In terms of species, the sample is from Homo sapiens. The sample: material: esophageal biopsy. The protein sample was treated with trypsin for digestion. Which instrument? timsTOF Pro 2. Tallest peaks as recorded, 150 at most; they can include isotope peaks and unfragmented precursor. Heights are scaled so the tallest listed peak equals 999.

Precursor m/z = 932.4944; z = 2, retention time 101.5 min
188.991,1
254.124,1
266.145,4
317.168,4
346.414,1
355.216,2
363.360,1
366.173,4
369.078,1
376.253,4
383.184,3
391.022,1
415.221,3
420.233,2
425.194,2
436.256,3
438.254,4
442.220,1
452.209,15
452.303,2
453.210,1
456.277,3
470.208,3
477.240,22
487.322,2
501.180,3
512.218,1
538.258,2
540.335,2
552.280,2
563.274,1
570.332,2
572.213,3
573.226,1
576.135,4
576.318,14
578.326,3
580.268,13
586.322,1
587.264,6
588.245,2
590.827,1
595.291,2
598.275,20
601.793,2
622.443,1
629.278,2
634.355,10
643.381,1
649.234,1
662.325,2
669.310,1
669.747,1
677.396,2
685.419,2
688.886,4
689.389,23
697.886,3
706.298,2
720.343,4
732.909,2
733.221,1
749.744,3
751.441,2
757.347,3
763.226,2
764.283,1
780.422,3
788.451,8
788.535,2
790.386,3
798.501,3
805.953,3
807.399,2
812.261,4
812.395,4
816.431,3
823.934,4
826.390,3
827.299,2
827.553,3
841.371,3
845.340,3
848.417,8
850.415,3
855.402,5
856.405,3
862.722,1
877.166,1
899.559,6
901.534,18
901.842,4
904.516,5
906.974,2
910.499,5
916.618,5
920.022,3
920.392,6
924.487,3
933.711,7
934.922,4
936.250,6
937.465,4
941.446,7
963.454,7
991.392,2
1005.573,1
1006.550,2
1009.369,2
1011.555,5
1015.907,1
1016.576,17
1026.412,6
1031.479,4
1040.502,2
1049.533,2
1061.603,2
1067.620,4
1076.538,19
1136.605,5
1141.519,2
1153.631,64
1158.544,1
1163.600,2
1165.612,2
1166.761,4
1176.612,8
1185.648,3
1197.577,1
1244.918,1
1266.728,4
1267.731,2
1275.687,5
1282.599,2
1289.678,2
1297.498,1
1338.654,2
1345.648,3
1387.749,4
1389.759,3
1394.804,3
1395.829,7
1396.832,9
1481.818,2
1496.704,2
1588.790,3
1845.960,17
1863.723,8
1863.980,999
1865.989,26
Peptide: MDKAKIHDIVLVGGSTR with an aluminium ion in place of three protons (+23.958 Da); the site is not settled (40%)
Neutral mass: 1862.974 Da
Identified fragments: 477.240 is y5, 576.318 is y6, 689.389 is y7, 788.451 is y8, 848.417 is b7, 901.534 is y9, 1016.576 is y10, 1136.605 is y11-NH3, 1153.631 is y11, 1158.544 is b10-NH3, 1266.728 is y12, 1267.731 is y12 13C, 1387.749 is b12, 1394.804 is y13, 1588.790 is b15